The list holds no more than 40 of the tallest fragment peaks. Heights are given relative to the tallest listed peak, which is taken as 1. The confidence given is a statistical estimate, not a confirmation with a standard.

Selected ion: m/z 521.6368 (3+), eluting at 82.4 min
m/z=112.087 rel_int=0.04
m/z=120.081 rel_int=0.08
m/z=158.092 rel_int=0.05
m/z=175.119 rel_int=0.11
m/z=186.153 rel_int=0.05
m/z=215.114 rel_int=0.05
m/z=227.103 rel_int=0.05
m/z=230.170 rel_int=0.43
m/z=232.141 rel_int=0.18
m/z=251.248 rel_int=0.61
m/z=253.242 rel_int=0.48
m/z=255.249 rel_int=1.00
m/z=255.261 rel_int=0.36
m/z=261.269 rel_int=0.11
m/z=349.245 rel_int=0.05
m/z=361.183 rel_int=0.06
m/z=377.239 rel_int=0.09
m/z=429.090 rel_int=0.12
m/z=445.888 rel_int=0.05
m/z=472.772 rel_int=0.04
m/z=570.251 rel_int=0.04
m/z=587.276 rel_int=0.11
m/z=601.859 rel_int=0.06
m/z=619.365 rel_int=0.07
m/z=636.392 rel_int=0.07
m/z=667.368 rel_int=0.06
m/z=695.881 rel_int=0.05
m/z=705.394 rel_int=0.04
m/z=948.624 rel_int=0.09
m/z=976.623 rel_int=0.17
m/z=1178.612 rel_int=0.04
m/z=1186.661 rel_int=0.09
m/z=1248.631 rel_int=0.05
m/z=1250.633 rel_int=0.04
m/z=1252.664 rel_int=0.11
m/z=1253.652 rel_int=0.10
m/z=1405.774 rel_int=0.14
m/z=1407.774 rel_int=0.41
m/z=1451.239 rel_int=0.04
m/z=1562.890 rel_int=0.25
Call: [TMT6plex]-FLEK[TMT6plex]PEEGR
ID confidence: secure, 99%
Lower-ranked matches: none found
Modified residues: a TMT 6/10/11-plex tag on the N-terminus and a TMT 6/10/11-plex tag on K4; Calculated mass: 1561.8870 Da; Explained intensity: 34%; Bonds covered: 6 of 8; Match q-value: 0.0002; From protein: Glucuronokinase with putative uridyl pyrophosphorylase (A0A3Q2CA97); Position in protein: 156-164; Precursor neutral mass: 1561.889 Da; Stretches of unproven order: L2-E3, P5-E6
Interpreted peaks: immonium R-17 (112.087); immonium F (120.081); y1-17 (158.092); y1 (175.119); y2-17 (215.114); intact tag (230.170); y2 (232.141); a1 (349.245); y3 (361.183); b1 (377.239); y6(2+) (472.772); y5-17 (570.251); y5 (587.276); b6(2+) (601.859); b3 (619.365); a4 (948.624); b4 (976.623); y8 (1186.661); p (1562.890)

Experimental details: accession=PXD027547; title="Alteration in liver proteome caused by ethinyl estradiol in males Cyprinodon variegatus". Species sampled: Cyprinodon variegatus. Recorded for this sample: run type: fraction series; material: liver; sex: male; TMT mix: 5 ethinyl estradiol 100 ng/L pools and 5 solvent control (DMSO) pools; time: 7 days exposure. The proteins had been digested by trypsin. Instrument for these spectra: LTQ Orbitrap Elite.